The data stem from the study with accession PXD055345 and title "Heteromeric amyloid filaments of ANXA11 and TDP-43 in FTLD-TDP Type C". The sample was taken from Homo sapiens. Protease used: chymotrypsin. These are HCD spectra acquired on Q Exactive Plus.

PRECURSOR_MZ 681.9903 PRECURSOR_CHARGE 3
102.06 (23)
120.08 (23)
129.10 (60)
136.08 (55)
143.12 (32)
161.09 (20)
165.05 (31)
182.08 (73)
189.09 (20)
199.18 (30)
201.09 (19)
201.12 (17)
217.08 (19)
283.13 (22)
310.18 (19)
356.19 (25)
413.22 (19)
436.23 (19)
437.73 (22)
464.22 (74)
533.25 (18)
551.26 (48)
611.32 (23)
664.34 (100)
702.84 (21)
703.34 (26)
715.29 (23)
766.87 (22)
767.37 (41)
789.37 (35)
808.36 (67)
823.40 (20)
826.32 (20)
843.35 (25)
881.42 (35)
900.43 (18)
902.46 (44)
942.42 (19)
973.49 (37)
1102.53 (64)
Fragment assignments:
mz,ion
182.08,y1 +Y
310.18,y2 +K
715.29,y5 +EM[Oxidation]E
843.35,y6 +Q
942.42,y7 +V
189.09,b2 +TS
789.37,b7
902.46,b8 +I
973.49,b9 +A
1102.53,b10 +E
826.32,y6-NH3
161.09,a2
102.06,imm E
136.08,imm Y
Shortlist:
1) TSDLRESIAEVQEM[Oxidation]EKY (99%)
Formula: C85H138N22O34S | Calculated monoisotopic mass: 2042.9467 Da | Bond coverage: 9 of 16 | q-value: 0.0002 | From protein: IQ motif and SEC7 domain-containing protein 2 (IQSEC2, Q5JU85) | Position in protein: 1073-1089 | Species: Homo sapiens